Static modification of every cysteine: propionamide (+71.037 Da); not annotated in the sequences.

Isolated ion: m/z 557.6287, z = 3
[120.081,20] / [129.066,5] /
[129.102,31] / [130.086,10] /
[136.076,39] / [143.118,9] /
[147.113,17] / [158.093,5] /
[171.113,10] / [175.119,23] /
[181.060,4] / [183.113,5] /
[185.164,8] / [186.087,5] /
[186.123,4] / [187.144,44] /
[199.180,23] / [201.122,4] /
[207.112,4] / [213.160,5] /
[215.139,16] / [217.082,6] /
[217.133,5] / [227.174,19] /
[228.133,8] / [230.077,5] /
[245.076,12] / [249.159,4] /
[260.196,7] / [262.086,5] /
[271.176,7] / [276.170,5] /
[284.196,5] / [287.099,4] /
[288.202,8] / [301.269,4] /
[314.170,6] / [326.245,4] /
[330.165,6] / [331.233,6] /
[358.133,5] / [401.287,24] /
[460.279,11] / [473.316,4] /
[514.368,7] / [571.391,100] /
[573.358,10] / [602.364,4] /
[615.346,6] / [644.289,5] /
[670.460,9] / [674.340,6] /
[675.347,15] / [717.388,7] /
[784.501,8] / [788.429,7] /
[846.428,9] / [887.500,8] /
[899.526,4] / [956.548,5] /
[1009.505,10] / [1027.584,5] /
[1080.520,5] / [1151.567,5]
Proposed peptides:
#1 TLDEGQAGDNVGILIR [50%]
#2 TLDEGQAGDNVGILLR [50%]
Marked peaks (first sequence): 158.09 [y1-17], 175.12 [y1], 187.14 [a2], 215.14 [b2], 271.18 [y2-17], 284.20 [int GIL], 287.10 [int GDN], 288.20 [y2], 330.17 [b3], 358.13 [int AGDN], 401.29 [y3], 514.37 [y4], 571.39 [y5], 644.29 [b6], 670.46 [y6], 784.50 [y7], 899.53 [y8], 956.55 [y9], 1027.58 [y10]
Probably mixed in: LNM[Oxidation]FAAYEDELKGR [z=3] - 228.13 [b2], 473.32 [y4], 602.36 [y5], 717.39 [y6], 846.43 [y7], 1151.57 [y10]

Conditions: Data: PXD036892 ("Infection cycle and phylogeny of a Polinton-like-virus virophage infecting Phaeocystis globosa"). Conditions of this sample: method: Q Exactive HF. Digest: trypsin. The technique used to fragment the peptides was HCD.